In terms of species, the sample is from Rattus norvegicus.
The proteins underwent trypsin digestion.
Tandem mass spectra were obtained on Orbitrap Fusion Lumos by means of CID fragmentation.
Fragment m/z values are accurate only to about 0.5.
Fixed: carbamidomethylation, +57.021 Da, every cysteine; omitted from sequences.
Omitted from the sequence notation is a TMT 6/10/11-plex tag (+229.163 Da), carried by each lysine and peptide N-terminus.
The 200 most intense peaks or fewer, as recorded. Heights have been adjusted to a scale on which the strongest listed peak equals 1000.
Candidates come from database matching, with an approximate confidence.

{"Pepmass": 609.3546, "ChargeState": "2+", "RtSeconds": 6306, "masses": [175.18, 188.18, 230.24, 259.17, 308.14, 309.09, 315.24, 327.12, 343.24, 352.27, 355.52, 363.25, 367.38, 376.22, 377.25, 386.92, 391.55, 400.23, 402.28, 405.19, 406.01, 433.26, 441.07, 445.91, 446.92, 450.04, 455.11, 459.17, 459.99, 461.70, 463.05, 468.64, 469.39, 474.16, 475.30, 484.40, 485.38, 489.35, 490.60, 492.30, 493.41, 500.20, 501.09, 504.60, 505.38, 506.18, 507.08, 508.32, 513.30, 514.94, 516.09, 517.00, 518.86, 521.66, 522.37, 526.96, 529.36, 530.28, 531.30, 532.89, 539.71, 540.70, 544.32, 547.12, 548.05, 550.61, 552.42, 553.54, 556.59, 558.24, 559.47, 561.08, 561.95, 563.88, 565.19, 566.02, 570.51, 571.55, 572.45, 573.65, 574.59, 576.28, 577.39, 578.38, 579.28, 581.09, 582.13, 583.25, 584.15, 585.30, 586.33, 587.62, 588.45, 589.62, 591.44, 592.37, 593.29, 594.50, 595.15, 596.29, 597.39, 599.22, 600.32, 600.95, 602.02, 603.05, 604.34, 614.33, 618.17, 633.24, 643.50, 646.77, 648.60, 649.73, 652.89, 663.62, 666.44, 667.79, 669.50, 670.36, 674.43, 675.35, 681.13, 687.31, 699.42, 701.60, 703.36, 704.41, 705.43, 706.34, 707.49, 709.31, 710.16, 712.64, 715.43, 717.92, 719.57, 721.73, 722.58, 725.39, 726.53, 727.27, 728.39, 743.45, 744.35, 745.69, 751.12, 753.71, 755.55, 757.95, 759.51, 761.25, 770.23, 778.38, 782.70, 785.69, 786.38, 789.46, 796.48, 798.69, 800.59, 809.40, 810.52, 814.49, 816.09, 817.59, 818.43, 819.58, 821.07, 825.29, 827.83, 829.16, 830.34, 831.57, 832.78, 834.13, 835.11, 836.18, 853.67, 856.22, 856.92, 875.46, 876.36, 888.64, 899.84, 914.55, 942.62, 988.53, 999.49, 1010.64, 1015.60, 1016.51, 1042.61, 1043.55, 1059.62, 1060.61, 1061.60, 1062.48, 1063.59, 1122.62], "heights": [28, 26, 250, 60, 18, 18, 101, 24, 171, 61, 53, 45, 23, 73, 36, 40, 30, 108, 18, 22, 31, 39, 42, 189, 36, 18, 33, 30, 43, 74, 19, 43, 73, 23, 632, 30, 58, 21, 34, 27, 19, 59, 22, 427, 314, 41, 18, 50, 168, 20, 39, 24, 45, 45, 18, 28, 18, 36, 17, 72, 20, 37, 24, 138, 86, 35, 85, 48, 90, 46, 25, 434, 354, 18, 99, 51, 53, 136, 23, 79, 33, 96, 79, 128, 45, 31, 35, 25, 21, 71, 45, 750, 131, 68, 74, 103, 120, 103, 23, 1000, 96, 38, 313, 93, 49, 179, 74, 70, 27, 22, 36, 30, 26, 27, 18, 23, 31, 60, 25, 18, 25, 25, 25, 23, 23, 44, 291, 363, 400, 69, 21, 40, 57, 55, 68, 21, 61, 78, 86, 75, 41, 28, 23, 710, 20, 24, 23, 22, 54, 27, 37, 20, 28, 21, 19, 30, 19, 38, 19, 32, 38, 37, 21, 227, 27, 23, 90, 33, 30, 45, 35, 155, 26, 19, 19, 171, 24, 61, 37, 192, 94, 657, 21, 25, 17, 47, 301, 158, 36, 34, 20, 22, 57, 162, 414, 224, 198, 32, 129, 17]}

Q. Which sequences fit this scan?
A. {"LGLTEAQTR": "firm"}

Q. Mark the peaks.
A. 175.18 = y1, 259.17 = y2-NH3, 315.24 = a1, 343.24 = b1, 400.23 = b2, 475.30 = y4, 485.38 = a3, 513.30 = b3, 600.32 = p-H2O++, 604.34 = y5, 614.33 = b4, 687.31 = y6-H2O, 705.43 = y6, 706.34 = y6 iso1, 743.45 = b5, 744.35 = b5 iso1, 814.49 = b6, 818.43 = y7, 819.58 = y7 iso1, 875.46 = y8, 876.36 = y8 iso1, 942.62 = b7, 1043.55 = b8

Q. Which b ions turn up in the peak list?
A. b1, b2, b3, b4, b5, b6, b7 and b8.